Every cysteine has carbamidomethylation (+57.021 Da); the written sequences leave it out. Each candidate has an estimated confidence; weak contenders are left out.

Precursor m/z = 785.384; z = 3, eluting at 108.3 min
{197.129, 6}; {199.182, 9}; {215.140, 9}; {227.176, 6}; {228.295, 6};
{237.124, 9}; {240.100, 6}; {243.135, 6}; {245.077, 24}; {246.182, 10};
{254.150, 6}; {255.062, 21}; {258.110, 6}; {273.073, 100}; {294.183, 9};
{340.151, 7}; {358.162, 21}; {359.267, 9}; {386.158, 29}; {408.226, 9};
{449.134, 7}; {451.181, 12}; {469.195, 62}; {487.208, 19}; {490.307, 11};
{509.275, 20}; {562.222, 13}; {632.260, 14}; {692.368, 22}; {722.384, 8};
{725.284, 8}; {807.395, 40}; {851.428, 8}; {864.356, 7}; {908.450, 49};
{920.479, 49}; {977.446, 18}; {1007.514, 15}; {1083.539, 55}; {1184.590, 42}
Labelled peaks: {"294.183": "y2 +FK", "408.226": "y3 +N", "509.275": "y4 +T", "722.384": "y6 +NV", "851.428": "y7 +E", "908.450": "y8 +G", "1007.514": "y9 +V", "227.176": "b2 +IL", "977.446": "b9", "199.182": "a2"}
Candidates:
* ILGFECAGEIEQVGENVTNFK [probable]
Mods: only the fixed ones | Share of listed intensity explained: 19% | Protein match: Enoyl reductase (ER) domain-containing protein (100101183, A0A8R2C9J6) | Protein's organism: Bombyx mori | Specificity: one end was not made by the enzyme | Stretches of unproven order: G3-E9, I10-Q12, N16-V17, F20-K21

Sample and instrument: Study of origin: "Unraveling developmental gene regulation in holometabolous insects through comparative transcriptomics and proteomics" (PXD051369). The sample was obtained from Bombyx mori. Experimental condition: material: whole animal; time: pupa, day 3 post-pupation; stage: pupa. Proteolysis: trypsin. Spectra were acquired by HCD fragmentation; the instrument was Orbitrap Exploris 480.